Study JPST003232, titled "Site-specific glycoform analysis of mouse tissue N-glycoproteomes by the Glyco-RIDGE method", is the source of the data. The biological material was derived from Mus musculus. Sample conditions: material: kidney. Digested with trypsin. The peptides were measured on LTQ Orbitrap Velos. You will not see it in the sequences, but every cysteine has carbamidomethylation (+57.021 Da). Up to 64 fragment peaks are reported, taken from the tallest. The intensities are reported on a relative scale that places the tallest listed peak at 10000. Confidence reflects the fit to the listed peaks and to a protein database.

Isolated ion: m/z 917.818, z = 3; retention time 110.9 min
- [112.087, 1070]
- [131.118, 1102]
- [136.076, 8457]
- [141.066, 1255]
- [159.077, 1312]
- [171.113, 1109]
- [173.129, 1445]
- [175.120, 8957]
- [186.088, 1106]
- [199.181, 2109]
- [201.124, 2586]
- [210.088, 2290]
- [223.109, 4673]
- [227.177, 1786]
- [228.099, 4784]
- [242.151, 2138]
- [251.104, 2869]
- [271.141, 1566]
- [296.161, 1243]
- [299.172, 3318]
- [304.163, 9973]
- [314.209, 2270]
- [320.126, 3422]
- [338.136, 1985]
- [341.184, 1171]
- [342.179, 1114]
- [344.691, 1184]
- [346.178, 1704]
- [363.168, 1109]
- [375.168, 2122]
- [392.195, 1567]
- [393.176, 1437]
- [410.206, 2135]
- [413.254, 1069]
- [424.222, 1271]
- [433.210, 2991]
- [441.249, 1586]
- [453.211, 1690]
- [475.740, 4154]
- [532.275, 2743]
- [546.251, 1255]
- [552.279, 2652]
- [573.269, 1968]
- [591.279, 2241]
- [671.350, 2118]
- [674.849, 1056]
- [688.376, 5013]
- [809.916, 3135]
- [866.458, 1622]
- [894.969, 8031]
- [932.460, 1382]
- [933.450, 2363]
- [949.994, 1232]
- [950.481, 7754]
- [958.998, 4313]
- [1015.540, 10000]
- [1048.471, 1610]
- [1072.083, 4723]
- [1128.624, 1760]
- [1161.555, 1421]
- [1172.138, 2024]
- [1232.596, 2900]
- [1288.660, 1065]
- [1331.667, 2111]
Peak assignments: 175.120 y1 | 304.163 y2 | 433.210 y3 | 532.275 y4 | 688.376 y5 | 344.691 y5 2+ | 950.481 y7 | 475.740 y7 2+ | 674.849 y11 2+ | 809.916 y14 2+ | 866.458 y15 2+ | 894.969 y16 2+ | 958.998 y17 2+ | 1015.540 y18 2+ | 1072.083 y19 2+ | 1128.624 y20 2+ | 1172.138 y21 2+ | 159.077 b2 | 671.350 y5-NH3 | 932.460 y7-H2O | 933.450 y7-NH3 | 1048.471 y8-NH3 | 1161.555 y9-NH3 | 1232.596 y10-NH3 | 1331.667 y11-NH3 | 949.994 y17-H2O 2+ | 141.066 b2-H2O | 228.099 b3-H2O | 591.279 b6-H2O | 171.113 GL internal | 173.129 SL-CO internal | 186.088 QG internal | 199.181 LI-CO internal | 201.124 SL internal | 223.109 SY-CO internal | 227.177 LI internal | 242.151 LQ internal | 251.104 SY internal | 271.141 GNV internal | 299.172 LQG internal | 314.209 SLI internal | 320.126 SYS-H2O internal | 338.136 SYS internal | 342.179 GLGN internal | 112.087 Imm-R-NH3 | 136.076 Imm-Y
Candidate: GTSYSLILQGLGNVVALDFDRVEER (0.99)
PTMs: none; Molecular formula: C121H195N33O40; Calculated monoisotopic mass: 2750.4239 Da; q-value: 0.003; Protein match: Low-density lipoprotein receptor-related protein 2 (Lrp2, A2ARV4); Termini: one end was not made by the enzyme